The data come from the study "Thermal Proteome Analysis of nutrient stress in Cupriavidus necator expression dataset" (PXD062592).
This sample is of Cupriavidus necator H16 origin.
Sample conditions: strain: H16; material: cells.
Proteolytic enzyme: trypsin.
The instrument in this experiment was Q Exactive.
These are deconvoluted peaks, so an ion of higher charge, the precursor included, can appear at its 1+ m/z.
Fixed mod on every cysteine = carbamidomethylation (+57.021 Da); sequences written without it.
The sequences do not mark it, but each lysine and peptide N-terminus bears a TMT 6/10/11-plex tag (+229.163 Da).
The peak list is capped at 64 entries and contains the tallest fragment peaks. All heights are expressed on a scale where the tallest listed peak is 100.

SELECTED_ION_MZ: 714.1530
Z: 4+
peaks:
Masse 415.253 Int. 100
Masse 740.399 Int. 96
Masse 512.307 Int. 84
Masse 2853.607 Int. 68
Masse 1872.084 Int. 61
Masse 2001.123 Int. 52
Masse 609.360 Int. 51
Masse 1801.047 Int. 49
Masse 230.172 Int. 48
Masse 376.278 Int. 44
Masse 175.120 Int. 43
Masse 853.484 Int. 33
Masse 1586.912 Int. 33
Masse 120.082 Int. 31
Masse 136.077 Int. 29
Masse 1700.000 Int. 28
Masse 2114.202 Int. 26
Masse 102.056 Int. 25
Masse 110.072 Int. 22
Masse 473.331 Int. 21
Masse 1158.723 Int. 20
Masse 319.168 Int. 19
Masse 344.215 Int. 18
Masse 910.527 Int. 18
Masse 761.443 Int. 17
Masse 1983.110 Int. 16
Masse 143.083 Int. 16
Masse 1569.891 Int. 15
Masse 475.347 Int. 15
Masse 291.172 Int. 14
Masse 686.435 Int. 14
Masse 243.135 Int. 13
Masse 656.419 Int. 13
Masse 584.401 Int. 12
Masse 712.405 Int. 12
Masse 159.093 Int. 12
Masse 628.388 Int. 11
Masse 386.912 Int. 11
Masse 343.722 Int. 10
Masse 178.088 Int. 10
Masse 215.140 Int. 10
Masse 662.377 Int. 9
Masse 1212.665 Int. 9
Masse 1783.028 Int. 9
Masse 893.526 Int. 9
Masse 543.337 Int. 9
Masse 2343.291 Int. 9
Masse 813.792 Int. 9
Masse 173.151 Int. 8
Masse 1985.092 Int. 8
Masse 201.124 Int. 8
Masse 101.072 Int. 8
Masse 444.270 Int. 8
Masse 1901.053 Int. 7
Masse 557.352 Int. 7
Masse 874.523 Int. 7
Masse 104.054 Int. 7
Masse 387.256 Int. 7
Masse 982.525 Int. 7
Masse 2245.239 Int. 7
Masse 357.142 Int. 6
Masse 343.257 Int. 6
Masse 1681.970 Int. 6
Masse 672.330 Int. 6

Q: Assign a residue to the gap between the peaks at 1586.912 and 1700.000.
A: Delta = 113.088; match: leucine or isoleucine (L/I) (residue mass 113.084).

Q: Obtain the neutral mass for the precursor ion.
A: The value is 2852.583 Da, the product of (m/z − 1.00728) and 4.

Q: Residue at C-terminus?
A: It is arginine (R).

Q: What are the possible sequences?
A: NAPPMLEATLAEIDKDREILR, probability 99%

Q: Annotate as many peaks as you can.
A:
415.253	b2
740.399	b5
512.307	b3
2853.607	prec
1872.084	y14
2001.123	y15
609.360	b4
1801.047	y13
230.172	tag ion
175.120	y1
853.484	b6
1586.912	y11
1700.000	y12
2114.202	y16
102.056	imm E
1158.723	y7
344.215	b1
1983.110	y15-18
1569.891	y11-17
686.435	y5
243.135	int(LE)
712.405	a5
386.912	y7(3+)
343.722	y5(2+)
215.140	int(TL)
1783.028	y13-18
813.792	y19(3+)
104.054	imm M
387.256	a2
982.525	b7
2245.239	y17

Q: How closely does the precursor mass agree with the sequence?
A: That is an error of -0.2 ppm, since the calculated m/z is 714.1532.

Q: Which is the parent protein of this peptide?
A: Hypothetical membrane spanning protein (H16_A2821, Q0K7X2), residues 105 to 125.